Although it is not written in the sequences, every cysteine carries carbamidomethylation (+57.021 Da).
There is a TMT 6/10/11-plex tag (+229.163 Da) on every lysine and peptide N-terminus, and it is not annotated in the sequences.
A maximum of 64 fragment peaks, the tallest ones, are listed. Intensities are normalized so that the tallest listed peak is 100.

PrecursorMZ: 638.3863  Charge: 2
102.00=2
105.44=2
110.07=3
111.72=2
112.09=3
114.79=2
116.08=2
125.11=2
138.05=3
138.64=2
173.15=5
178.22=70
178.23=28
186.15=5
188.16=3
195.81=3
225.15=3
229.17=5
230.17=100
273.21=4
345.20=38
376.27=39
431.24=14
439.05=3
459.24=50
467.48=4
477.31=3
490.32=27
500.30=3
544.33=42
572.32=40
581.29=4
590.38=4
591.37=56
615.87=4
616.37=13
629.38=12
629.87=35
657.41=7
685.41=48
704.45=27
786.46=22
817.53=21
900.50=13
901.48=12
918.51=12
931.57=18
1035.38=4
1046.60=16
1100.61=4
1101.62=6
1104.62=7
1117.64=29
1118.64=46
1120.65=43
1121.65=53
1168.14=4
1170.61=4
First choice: N[Deamidated]NLLTNK [0.99]
Mods: deamidation on N1
Molecular formula: C50[13C]8H100N12[15N]2O17
Theoretical neutral mass: 1274.7600 Da
Explained intensity: 59%
Protein's organism: Rattus norvegicus
Labelled peaks: 230.17 tag ion, 345.20 b1, 376.27 y1, 431.24 a2, 459.24 b2, 490.32 y2, 544.33 a3, 572.32 b3, 591.37 y3, 629.38 precursor-H2O^2, 629.87 precursor-NH3^2, 657.41 a4, 685.41 b4, 704.45 y4, 786.46 b5, 817.53 y5, 900.50 b6, 931.57 y6

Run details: The sample comes from Rattus norvegicus. The proteins underwent trypsin digestion. Instrument: Q Exactive; fragmentation: HCD.